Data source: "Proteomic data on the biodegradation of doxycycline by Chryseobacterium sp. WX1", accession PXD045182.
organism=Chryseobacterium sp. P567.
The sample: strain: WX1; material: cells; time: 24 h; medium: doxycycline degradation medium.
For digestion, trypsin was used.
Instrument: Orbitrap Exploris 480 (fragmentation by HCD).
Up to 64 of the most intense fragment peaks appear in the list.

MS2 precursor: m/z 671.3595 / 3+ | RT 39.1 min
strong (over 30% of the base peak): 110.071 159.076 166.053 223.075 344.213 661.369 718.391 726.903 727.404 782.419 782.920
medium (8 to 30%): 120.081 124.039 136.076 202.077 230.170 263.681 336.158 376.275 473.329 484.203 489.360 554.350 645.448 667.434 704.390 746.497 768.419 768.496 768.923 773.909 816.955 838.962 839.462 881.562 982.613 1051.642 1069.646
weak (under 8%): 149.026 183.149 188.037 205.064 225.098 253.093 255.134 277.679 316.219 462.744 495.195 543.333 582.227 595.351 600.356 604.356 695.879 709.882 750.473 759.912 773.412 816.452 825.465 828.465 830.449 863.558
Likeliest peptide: [+229.1629]-NPIITLTSHDNQLLGM[+15.9949] (confidence 0.99)
Chemical formula: C84[13C]4H147N22[15N]O28S | Monoisotopic mass: 2011.0611 Da | Precursor error: -2.2 ppm | Share of listed intensity explained: 65% | Bonds covered: 12 of 15 | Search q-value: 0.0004 | Order taken from the database: P2-I3, T5-L6, H9-D10
Marked peaks: 166.053 is y1, 223.075 is y2, 336.158 is y3, 344.213 is b1, 554.350 is b3, 667.434 is b4, 881.562 is b6, 982.613 is b7, 1069.646 is b8, 661.369 is b10^2+, 718.391 is b11^2+, 782.419 is b12^2+, 838.962 is b13^2+, 159.076 is y2-CH4SO, 205.064 is y2-H2O, 750.473 is b5-H2O, 863.558 is b6-H2O, 1051.642 is b8-H2O, 709.882 is b11-NH3^2+, 773.412 is b12-H2O^2+, 773.909 is b12-NH3^2+, 830.449 is b13-NH3^2+, 316.219 is a1, 225.098 is internal-SH, 253.093 is internal-HD, 495.195 is internal-HDNQ, 110.071 is imm H, 230.170 is tag ion, 782.920 is b12^2+ M+1, 839.462 is b13^2+ M+1